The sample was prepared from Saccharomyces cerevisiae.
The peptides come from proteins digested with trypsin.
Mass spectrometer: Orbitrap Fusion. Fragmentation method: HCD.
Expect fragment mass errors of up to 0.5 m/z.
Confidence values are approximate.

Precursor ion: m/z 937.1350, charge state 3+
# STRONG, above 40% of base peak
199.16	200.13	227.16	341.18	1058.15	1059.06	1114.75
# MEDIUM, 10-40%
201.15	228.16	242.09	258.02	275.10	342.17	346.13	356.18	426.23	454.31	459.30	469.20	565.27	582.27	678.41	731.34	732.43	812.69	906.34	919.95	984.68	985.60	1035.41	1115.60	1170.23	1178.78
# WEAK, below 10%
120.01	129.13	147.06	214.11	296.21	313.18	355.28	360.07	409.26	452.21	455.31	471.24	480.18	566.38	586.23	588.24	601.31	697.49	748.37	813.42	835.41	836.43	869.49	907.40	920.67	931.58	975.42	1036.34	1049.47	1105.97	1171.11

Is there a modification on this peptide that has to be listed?
Yes, this peptide has carbamidomethylation on C19.

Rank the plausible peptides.
LLNIQIFETIYHASMEASC(+57.02)ELAQK - very high

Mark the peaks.
120.01 is F immonium, 147.06 is y1, 199.16 is a2, 227.16 is b2, 258.02 is y2-NH3, 275.10 is y2, 313.18 is a3, 341.18 is b3, 346.13 is y3, 426.23 is a4, 454.31 is b4, 455.31 is b4 isotope, 459.30 is y4, 565.27 is b5-NH3, 582.27 is b5, 588.24 is y5, 678.41 is b6-NH3, 731.34 is y13^2+ or y6-NH3, 748.37 is y6, 812.69 is y14^2+, 835.41 is y7, 869.49 is y15^2+, 906.34 is y8, 907.40 is y8 isotope, 919.95 is y16^2+, 975.42 is y17-H2O^2+, 984.68 is y17^2+, 1035.41 is y9, 1036.34 is y9 isotope, 1058.15 is y18^2+, 1105.97 is y19-NH3^2+ or y19-H2O^2+, 1114.75 is y19^2+, 1178.78 is y20^2+

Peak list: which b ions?
b2, b3, b4 and b5.

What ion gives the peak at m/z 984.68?
The peak at m/z 984.68 is the ion y17^2+, which here means the last 17 residues (ETIYHASMEASCELAQK), charge 2+.

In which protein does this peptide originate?
Ribonucleoside-diphosphate reductase large chain 1 (RNR1, P21524), residues 530 to 553.